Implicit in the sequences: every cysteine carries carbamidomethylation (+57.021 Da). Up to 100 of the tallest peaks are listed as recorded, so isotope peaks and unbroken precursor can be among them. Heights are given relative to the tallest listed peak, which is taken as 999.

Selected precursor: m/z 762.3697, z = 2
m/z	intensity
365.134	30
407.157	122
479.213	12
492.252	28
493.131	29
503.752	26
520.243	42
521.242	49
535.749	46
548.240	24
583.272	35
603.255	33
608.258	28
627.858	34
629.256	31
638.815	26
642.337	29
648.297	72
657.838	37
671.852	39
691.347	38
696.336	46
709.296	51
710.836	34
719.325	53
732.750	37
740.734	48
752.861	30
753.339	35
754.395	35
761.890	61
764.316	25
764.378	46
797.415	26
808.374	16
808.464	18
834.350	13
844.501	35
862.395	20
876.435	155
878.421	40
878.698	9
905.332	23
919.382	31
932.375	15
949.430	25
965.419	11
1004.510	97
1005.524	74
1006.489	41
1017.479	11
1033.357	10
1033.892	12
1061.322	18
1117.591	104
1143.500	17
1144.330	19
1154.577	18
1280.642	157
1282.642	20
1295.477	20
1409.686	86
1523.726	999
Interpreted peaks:
876.44	y7
1004.51	y8
1117.59	y9
1280.64	y10
1409.69	y11
407.16	b3
520.24	b4
648.30	b5
719.33	b6
834.35	b7
696.34	y11-H2O^2
1523.73	parent
First choice: NEYLQADEATK(+86.04)R
Probability: 90%
Molecular formula: C64H102N18O25 | Share of listed intensity explained: 56% | Taxon: Mus musculus | Order not fixed by the main ion series: E8-R12

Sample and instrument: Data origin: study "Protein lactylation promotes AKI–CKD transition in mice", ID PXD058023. Material from Mus musculus was analysed. Experimental condition: material: kidney. Proteins were proteolysed with trypsin. Acquired on timsTOF Pro. Note that fragments of known charge are reported as if singly charged.